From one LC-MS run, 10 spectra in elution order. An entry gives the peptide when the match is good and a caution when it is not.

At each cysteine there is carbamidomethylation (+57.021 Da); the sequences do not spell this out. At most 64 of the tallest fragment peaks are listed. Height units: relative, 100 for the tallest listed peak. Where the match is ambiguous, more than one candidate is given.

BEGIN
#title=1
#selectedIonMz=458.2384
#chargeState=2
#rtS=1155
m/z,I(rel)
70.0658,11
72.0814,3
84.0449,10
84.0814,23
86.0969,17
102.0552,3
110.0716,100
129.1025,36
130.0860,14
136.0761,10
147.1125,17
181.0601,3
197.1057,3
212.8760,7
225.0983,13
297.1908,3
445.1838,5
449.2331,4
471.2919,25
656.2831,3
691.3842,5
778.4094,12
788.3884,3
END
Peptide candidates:
* HSGYPGGLK (very high)
Modified residues: none
Mass error: +1.3 ppm
Matched intensity: 90%
Backbone bonds with an ion: 5 of 8
Residues the ladder does not order: G3-Y4, P5-G7
Identified fragments:
* 70.0658 = imm. P
* 84.0814 = imm. K-NH3
* 86.0969 = imm. L/I
* 110.0716 = imm. H
* 129.1025 = y1-H2O
* 130.0860 = y1-NH3
* 136.0761 = imm. Y
* 147.1125 = y1
* 197.1057 = a2
* 225.0983 = b2
* 445.1838 = b4
* 449.2331 = precursor-H2O^2
* 471.2919 = y5
* 656.2831 = b7
* 691.3842 = y7
* 778.4094 = y8

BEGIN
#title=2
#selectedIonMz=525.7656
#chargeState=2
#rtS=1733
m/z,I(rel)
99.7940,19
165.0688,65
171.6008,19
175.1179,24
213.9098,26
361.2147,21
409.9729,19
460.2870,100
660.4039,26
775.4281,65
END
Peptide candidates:
* M[+15.9949]QDTVVSVR (very high)
Modified residues: oxidation on M1
Mass error: -0.9 ppm
Matched intensity: 61%
Backbone bonds with an ion: 5 of 8
Residues the ladder does not order: M1-Q2, T4-V5, S7-V8
Identified fragments:
* 175.1179 = y1
* 361.2147 = y3
* 460.2870 = y4
* 660.4039 = y6
* 775.4281 = y7

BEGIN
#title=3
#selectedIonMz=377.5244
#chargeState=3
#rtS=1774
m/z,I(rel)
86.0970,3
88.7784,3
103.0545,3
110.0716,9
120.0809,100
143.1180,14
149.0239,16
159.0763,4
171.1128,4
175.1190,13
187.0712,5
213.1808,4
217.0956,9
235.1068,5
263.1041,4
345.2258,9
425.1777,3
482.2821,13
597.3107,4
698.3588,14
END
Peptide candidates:
* FDAVTDHAVR (very high)
Modified residues: none
Mass error: -0.2 ppm
Matched intensity: 84%
Backbone bonds with an ion: 6 of 9
From protein: Histidinol dehydrogenase (hisD, A0AAJ5VDN9)
Residues the ladder does not order: F1-D2, A3-V4, A8-V9
Identified fragments:
* 110.0716 = imm. H
* 120.0809 = imm. F
* 143.1180 = AV-CO internal
* 159.0763 = DA-CO internal
* 171.1128 = AV internal
* 175.1190 = y1
* 187.0712 = DA internal
* 235.1068 = a2
* 263.1041 = b2
* 345.2258 = y3
* 425.1777 = TDHA internal
* 482.2821 = y4
* 597.3107 = y5
* 698.3588 = y6

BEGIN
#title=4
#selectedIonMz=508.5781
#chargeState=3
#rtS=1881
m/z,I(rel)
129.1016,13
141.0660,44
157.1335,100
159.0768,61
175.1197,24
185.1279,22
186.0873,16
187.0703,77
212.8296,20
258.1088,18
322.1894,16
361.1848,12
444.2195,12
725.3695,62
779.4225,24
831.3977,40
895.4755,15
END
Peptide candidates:
* GEANAADAVGAHVGER (high)
Modified residues: none
Mass error: +0.0 ppm
Matched intensity: 50%
Backbone bonds with an ion: 6 of 15
From protein: Cystathionine beta-synthase (MLI01_04580, A0A4Y4B6P2)
Residues the ladder does not order: G1-E2, N4-D7, A8-V9, G10-V13, G14-E15
Identified fragments:
* 159.0768 = a2
* 175.1197 = y1
* 186.0873 = AN internal
* 187.0703 = b2
* 258.1088 = b3
* 361.1848 = y3
* 725.3695 = y7
* 895.4755 = y9

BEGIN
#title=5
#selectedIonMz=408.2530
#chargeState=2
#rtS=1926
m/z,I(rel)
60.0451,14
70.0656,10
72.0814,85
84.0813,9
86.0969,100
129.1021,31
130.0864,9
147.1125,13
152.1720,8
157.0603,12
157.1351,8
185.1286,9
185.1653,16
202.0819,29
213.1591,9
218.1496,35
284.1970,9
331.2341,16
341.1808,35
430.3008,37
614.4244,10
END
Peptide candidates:
* SNAIVLAK (very high)
Modified residues: none
Mass error: +0.2 ppm
Matched intensity: 87%
Backbone bonds with an ion: 5 of 7
Residues the ladder does not order: S1-N2, A3-I4
Identified fragments:
* 60.0451 = a1
* 72.0814 = imm. V
* 84.0813 = imm. K-NH3
* 86.0969 = imm. L/I
* 129.1021 = y1-H2O
* 130.0864 = y1-NH3
* 147.1125 = y1
* 157.1351 = AI-CO internal
* 185.1286 = AI internal
* 185.1653 = IV-CO internal
* 202.0819 = b2
* 213.1591 = IV internal
* 218.1496 = y2
* 284.1970 = AIV internal
* 331.2341 = y3
* 430.3008 = y4
* 614.4244 = y6

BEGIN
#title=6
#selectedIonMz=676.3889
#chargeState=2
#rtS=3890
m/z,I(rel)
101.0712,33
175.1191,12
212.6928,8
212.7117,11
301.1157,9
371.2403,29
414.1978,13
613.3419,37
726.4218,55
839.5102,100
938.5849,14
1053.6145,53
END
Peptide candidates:
* LGQDVLLNQPVR (very high)
Modified residues: none
Mass error: +1.0 ppm
Matched intensity: 95%
Backbone bonds with an ion: 7 of 11
Residues the ladder does not order: L1-Q3, N8-Q9, P10-V11
Identified fragments:
* 101.0712 = imm. Q
* 175.1191 = y1
* 301.1157 = GQD internal
* 371.2403 = y3
* 414.1978 = b4
* 613.3419 = y5
* 726.4218 = y6
* 839.5102 = y7
* 938.5849 = y8
* 1053.6145 = y9

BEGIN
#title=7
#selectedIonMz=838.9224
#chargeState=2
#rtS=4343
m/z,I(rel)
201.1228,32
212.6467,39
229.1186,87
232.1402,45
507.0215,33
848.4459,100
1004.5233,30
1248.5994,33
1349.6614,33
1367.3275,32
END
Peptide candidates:
* VEVTDEGVTVTLSDGR (high)
Modified residues: none
Mass error: +2.3 ppm
Matched intensity: 78%
Backbone bonds with an ion: 6 of 15
Residues the ladder does not order: V1-E2, D5-E6, G7-V8, T9-D14, G15-R16
Identified fragments:
* 201.1228 = a2
* 229.1186 = b2
* 232.1402 = y2
* 848.4459 = y8
* 1004.5233 = y10
* 1248.5994 = y12
* 1349.6614 = y13

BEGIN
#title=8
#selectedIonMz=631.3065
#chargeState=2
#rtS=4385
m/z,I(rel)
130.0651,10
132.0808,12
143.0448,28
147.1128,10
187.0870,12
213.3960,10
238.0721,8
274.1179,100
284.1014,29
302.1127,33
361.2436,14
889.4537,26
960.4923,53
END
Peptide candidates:
* DWADENGITIK (high)
Modified residues: none
Mass error: -0.1 ppm
Matched intensity: 77%
Backbone bonds with an ion: 4 of 10
Residues the ladder does not order: D1-W2, D4-I8, T9-I10
Identified fragments:
* 147.1128 = y1
* 274.1179 = a2
* 284.1014 = b2-H2O
* 302.1127 = b2
* 361.2436 = y3
* 889.4537 = y8
* 960.4923 = y9

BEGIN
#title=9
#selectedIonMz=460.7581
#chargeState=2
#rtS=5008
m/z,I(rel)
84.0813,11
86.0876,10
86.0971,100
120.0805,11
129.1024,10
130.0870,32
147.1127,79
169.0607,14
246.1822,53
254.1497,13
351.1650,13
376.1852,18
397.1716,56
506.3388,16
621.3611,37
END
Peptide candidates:
* EGLDFLVK (very high)
Modified residues: none
Mass error: +0.2 ppm
Matched intensity: 92%
Backbone bonds with an ion: 4 of 7
From protein: Phosphopyruvate hydratase (eno, A0ACD4B373)
Residues the ladder does not order: E1-L3, F5-L6
Identified fragments:
* 84.0813 = imm. K-NH3
* 86.0971 = imm. L/I
* 120.0805 = imm. F
* 129.1024 = y1-H2O
* 130.0870 = y1-NH3
* 147.1127 = y1
* 169.0607 = b2-H2O
* 246.1822 = y2
* 376.1852 = LDF internal
* 397.1716 = b4-H2O
* 506.3388 = y4
* 621.3611 = y5

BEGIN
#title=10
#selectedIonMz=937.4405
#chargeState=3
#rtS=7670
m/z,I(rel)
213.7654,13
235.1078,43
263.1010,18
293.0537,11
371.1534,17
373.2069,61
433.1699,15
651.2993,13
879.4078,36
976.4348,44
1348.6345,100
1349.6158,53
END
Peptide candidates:
* DFTSPVIAGWSDSVPGSEVLDYDPEK (low)
Identified fragments:
* 235.1078 = a2
* 263.1010 = b2
* 371.1534 = PGSE internal
* 373.2069 = y3
* 433.1699 = b4-H2O
* 651.2993 = y5
* 879.4078 = y7
* 1348.6345 = y12

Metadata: Species: Microbacterium sp. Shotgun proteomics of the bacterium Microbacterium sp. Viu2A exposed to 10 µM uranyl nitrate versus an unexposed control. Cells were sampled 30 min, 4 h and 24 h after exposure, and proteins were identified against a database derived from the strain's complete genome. The sample: strain: Viu2A. Enzyme used for proteolysis: trypsin. The instrument in this experiment was Q Exactive HF.